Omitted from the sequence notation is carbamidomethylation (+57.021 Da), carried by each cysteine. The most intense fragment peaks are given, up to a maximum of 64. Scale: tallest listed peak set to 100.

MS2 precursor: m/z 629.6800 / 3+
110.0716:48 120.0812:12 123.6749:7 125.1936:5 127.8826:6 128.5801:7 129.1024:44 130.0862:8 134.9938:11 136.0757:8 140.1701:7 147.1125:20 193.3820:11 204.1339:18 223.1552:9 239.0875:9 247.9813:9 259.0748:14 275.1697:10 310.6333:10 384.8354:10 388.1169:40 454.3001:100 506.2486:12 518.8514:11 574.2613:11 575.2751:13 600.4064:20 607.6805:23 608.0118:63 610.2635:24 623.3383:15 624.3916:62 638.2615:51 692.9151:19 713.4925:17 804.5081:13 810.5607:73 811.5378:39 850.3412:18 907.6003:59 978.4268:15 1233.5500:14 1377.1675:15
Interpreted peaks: y1 147.1125, y2 204.1339, y3 275.1697, y6 600.4064, y7 713.4925, y8 810.5607, y9 907.6003, y9^2 454.3001, y12^2 624.3916, y13^2 692.9151, y1-18 129.1024, y1-17 130.0862, imm H 110.0716
Best candidate: Q[Deamidated]MELHPDKPPILLVAGK - moderate or QMELHPDKPPILLVAGK via the M+1 peak - very weak
A deamidated peptide is hard to tell from a heavier isotope of the unmodified one.
Protein: Unconventional myosin-VI (MYO6, Q9UM54)
Protein positions: 1214-1230

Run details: Sample source (organism): Homo sapiens. Protease: trypsin. The spectra were recorded with HCD fragmentation.